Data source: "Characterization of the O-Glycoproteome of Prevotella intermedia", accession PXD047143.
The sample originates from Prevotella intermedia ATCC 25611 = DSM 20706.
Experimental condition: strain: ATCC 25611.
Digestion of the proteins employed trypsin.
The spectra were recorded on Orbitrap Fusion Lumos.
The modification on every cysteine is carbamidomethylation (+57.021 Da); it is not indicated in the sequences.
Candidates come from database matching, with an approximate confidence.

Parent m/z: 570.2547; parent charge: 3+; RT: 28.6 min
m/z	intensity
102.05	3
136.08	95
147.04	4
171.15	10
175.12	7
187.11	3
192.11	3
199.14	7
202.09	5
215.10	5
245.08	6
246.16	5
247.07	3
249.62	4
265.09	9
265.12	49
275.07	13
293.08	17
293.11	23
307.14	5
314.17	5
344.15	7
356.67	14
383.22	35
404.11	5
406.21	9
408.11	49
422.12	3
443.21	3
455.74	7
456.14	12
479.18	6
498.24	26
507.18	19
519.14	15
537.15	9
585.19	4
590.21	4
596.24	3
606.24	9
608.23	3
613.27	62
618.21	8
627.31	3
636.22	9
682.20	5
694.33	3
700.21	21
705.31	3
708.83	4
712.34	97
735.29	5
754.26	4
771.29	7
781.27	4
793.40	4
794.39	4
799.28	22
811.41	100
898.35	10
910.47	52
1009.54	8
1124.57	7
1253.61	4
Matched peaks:
| m/z | ion |
|---|---|
| 811.41 | y(7) |
| 712.34 | y(6) |
| 136.08 | immonium Y |
| 613.27 | y(5) |
| 910.47 | y(8) |
| 408.11 | int M[Dioxidation]ED |
| 265.12 | a(2) |
| 383.22 | y(3) |
| 498.24 | y(4) |
| 293.11 | b(2) |
| 799.28 | b(6) |
| 700.21 | b(5) |
| 507.18 | int M[Dioxidation]EDV |
| 293.08 | int EM[Dioxidation] |
| 356.67 | y(6) 2+ |
| 275.07 | int EM[Dioxidation]-H2O |
| 456.14 | b(3) |
| 171.15 | int VV-CO |
| 898.35 | b(7) |
| 537.15 | int EM[Dioxidation]ED |
| 265.09 | int EM[Dioxidation]-CO |
| 406.21 | y(7) 2+ |
| 1009.54 | y(9) |
| 199.14 | int VV |
| 1124.57 | y(10) |
| 344.15 | int EDV |
| 175.12 | y(1) |
| 771.29 | a(6) |
| 455.74 | y(8) 2+ |
| 245.08 | int ED |
| 404.11 | int EM[Dioxidation]E-H2O |
| 246.16 | y(2) |
| 307.14 | y(5) 2+ |
| 682.20 | b(5)-H2O |
| 314.17 | int DVV |
| 215.10 | int DV |
| 708.83 | y(12) 2+ |
| 794.39 | y(7)-NH3 |
| 585.19 | b(4) |
| 781.27 | b(6)-H2O |
| 1253.61 | y(11) |
| 249.62 | y(4) 2+ |
| 793.40 | y(7)-H2O |
| 443.21 | int EDVV |
| 102.05 | immonium E |
| 627.31 | y(11) 2+ |
| 187.11 | int DV-CO |
| 422.12 | int EM[Dioxidation]E |
| 694.33 | y(6)-H2O |
| 596.24 | y(5)-NH3 |
| 192.11 | y(3) 2+ |
Ranked matches: {"YEM[Dioxidation]EDVVVVDDHAR": 0.90}
Molecular formula: C71H109N19O28S
Calculated mass: 1707.7410 Da
Precursor error: +0.7 ppm
Explained intensity: 92%
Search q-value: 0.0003
From protein: succinate dehydrogenase (sdhA, A0A0S3UKA6)
Residues the ladder does not order: Y1-E2